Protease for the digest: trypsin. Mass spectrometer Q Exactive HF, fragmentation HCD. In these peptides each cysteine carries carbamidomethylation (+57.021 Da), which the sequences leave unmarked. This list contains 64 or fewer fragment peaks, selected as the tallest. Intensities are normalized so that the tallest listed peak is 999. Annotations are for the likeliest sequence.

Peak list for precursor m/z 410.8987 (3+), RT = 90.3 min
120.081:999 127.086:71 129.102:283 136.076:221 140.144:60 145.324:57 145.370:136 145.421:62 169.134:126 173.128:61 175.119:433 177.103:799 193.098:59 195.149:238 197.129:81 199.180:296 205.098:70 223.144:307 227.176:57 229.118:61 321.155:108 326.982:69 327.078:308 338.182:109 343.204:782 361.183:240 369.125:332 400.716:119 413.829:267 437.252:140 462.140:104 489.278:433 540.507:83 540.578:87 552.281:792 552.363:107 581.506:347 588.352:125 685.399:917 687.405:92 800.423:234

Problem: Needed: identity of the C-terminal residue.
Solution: R (arginine).

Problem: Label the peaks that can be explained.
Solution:
- imm F, 120.081
- y6, 685.399
- a2, 177.103
- y6++, 343.204
- y1, 175.119
- y4, 489.278
- LL-CO internal, 199.180
- y3, 361.183
- y7, 800.423
- PV-CO internal, 169.134
- y5, 588.352
- y7++, 400.716
- PV internal, 197.129
- b2, 205.098
- LD internal, 229.118
- LL internal, 227.176

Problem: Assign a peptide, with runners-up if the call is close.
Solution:
1. GFLLDPVKGER [99%]

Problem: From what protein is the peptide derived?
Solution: Plectin (PLEC, Q15149), residues 3868 to 3878.

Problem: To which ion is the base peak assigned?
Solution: m/z 120.081 corresponds to imm F, i.e. the immonium ion of phenylalanine.